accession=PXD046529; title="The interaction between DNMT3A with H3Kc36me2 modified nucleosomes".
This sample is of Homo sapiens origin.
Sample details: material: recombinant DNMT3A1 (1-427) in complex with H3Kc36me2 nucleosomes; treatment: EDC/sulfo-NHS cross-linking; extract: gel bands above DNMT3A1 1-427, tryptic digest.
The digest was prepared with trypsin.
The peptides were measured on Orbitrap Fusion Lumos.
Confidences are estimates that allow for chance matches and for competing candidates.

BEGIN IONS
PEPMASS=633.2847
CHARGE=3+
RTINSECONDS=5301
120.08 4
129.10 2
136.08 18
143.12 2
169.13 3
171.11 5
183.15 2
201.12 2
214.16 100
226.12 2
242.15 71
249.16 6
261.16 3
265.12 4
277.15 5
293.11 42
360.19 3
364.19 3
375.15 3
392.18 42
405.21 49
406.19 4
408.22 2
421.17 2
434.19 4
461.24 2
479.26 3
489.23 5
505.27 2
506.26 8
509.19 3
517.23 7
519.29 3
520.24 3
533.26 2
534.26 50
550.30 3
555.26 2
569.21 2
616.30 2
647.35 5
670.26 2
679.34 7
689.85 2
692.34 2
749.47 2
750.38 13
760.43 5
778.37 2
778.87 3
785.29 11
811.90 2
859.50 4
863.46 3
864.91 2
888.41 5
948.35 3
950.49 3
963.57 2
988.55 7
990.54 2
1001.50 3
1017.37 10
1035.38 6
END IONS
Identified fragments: 261.16 [y_2 +NK], 408.22 [y_3 +F], 479.26 [y_4 +A], 550.30 [y_5 +A], 679.34 [y_6 +E], 750.38 [y_7 +A], 863.46 [y_8 +I], 950.49 [y_9 +S], 569.21 [b_5], 670.26 [b_6 +T], 785.29 [b_7 +D], 948.35 [b_8 +Y], 1035.38 [b_9 +S], 129.10 [y_1-H2O], 1017.37 [b_9-H2O], 509.19 [b_9-H2O 2+], 120.08 [immonium F], 136.08 [immonium Y]
Assignment: HMNADTDYSIAEAAFNK, probability 0.99
Modifications: none
Molecular formula: C81H120N22O29S
Error: +0.5 ppm
Cleavages seen: 11 of 16
From protein: Maltose/maltodextrin-binding periplasmic protein (malE, P0AEX9)
Protein positions: 229-245
Protein's organism: Escherichia coli
Observed mass: 1896.832 Da
Residues whose order the peaks leave open: H1-D5, N16-K17